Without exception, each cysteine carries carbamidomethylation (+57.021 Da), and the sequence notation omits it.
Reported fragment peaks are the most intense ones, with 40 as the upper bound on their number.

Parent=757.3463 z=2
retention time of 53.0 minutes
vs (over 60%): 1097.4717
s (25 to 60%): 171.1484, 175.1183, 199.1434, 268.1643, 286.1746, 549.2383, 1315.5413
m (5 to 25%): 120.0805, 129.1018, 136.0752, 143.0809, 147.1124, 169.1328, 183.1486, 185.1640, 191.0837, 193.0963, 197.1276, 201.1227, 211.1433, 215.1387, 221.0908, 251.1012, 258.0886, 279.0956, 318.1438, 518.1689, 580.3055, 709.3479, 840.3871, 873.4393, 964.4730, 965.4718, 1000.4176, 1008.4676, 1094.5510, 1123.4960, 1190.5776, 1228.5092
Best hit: VVSMPCMELYER (very strong)
Chemical formula: C64H104N16O20S3; Calculated monoisotopic mass: 1512.6775 Da; Precursor mass error: +0.4 ppm; Share of listed intensity explained: 67%; Cleavages seen: 8 of 11; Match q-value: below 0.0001; Order taken from the database: L9-E11
Fragment annotation:
1097.4717	y8
171.1484	a2
286.1746	b3
268.1643	b3-H2O
199.1434	b2
1315.5413	y10
549.2383	y8^2
175.1183	y1
136.0752	imm Y
1000.4176	y7
840.3871	y6
258.0886	internal PC
580.3055	y4
318.1438	internal VSM
709.3479	y5
1228.5092	y9
518.1689	internal PCME

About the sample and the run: Source species: Phaeodactylum tricornutum. The sample: material: cells. The digestion used trypsin. Instrument | Q Exactive Plus.